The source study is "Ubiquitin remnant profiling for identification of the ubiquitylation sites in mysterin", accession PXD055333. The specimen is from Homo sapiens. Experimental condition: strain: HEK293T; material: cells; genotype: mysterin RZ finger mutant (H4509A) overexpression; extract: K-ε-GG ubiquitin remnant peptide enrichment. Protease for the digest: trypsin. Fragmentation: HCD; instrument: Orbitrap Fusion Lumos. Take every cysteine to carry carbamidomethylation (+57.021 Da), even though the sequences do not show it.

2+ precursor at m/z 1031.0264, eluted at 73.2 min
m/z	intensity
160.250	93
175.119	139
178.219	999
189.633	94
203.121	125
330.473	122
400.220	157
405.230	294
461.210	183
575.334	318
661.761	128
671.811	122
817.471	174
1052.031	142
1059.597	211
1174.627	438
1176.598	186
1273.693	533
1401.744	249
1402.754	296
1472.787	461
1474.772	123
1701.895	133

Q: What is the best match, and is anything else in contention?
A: VMETQAQVDELK(gg)GIMVR
Confidence: 0.99

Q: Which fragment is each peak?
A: y(1) (175.119), a(2) (203.121), y(3) (405.230), b(4) (461.210), y(5) (575.334), y(6) (817.471), y(8) (1059.597), y(9) (1174.627), y(10) (1273.693), y(11) (1401.744), y(11) iso1 (1402.754), y(12) (1472.787), y(14) (1701.895)

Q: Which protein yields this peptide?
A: Vesicle-associated membrane protein 7 (VAMP7, P51809), residues 126 to 142.

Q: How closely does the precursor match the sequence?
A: Since the calculated m/z is 1031.0270, the error works out to -0.6 ppm.

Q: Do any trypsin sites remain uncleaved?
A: No missed cleavages.